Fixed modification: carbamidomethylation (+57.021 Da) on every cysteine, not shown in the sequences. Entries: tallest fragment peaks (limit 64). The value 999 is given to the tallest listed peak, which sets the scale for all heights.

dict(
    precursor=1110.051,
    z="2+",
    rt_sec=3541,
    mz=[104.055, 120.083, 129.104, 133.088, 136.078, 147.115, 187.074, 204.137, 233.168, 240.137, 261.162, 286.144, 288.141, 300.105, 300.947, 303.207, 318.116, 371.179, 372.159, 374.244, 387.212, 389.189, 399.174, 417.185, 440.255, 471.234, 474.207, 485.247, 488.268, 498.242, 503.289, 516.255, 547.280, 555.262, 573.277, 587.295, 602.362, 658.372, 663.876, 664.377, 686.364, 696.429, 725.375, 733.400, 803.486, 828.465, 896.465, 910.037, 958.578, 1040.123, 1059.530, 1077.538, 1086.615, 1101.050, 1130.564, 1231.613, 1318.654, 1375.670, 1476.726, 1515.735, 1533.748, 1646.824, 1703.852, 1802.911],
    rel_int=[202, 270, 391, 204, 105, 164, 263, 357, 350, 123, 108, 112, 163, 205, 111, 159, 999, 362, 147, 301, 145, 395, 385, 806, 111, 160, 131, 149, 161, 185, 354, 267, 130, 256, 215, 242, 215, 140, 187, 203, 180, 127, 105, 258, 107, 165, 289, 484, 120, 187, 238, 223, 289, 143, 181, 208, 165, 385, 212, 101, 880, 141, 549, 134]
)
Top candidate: EGMVVGLGTGSTAYYMVEAVGK (prob. 99%)
Formula: C97H155N23O32S2; Monoisotopic mass: 2218.0650 Da; Protein's organism: Carnobacterium maltaromaticum; Order not fixed by the main ion series: E1-G2
Interpreted peaks: 104.055: imm. M, 129.104: y1-H2O, 136.078: imm. Y, 147.115: y1, 187.074: b2, 204.137: y2, 288.141: internal-GMV, 300.105: b3-H2O, 303.207: y3, 318.116: b3, 374.244: y4, 387.212: internal-GMVV, 389.189: a4, 399.174: b4-H2O, 417.185: b4, 498.242: b5-H2O, 503.289: y5, 516.255: b5, 555.262: b6-H2O, 573.277: b6, 602.362: y6, 658.372: a7, 686.364: b7, 725.375: b8-H2O, 733.400: y7, 896.465: y8, 1059.530: y9, 1101.050: precursor-H2O 2+, 1130.564: y10, 1231.613: y11, 1318.654: y12, 1375.670: y13, 1476.726: y14, 1515.735: y15-H2O, 1533.748: y15, 1646.824: y16, 1703.852: y17, 1802.911: y18

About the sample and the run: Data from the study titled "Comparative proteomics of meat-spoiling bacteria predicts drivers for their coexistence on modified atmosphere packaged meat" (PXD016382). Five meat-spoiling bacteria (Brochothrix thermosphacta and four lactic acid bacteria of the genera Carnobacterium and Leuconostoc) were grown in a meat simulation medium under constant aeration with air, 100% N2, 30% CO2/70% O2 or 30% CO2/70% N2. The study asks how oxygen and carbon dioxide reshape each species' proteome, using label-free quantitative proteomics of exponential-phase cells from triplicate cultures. Recorded for this sample: material: bacterial cells; medium: meat simulation medium; time: exponential growth phase. Protease for the digest: trypsin. Mass spectrometer: Q Exactive HF-X. Fragmentation method: HCD.